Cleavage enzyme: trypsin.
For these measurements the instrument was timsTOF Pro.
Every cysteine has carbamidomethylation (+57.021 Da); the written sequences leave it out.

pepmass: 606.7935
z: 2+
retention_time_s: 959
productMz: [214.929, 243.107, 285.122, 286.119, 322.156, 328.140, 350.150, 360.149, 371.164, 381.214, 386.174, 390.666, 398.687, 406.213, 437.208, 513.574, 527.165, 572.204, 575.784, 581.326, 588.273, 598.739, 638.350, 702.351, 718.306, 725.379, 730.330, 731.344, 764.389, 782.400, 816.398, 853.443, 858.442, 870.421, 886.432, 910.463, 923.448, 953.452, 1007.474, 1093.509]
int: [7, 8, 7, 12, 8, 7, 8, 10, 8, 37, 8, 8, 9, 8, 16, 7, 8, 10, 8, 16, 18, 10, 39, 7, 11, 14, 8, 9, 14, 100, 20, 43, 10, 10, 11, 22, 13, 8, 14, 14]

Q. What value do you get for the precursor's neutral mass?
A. M = (m/z − 1.00728) × 2 = 1211.572 Da.

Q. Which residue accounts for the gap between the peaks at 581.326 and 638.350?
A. With a residue mass of 57.021, glycine (G) matches the gap of 57.024.

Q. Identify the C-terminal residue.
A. The residue is lysine (K).

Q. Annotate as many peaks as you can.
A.
381.214: y3 +SFK
581.326: y5 +TV
638.350: y6 +G
725.379: y7 +S
782.400: y8 +G
853.443: y9 +A
910.463: y10 +G
360.149: b4
764.389: y8-H2O
1007.474: y11-NH3
1093.509: y12-H2O
285.122: b3-H2O
243.107: int(NGA)

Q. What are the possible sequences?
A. TSNGAGSGTVSFK
Confidence: 99%
Competing matches: -

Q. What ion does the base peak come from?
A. mz=782.400; ion=y8; description=the last 8 residues (GSGTVSFK), charge 1+

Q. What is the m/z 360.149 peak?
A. Ion b4 is the peak at m/z 360.149: the first 4 residues (TSNG), charge 1+.

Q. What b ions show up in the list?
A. b4.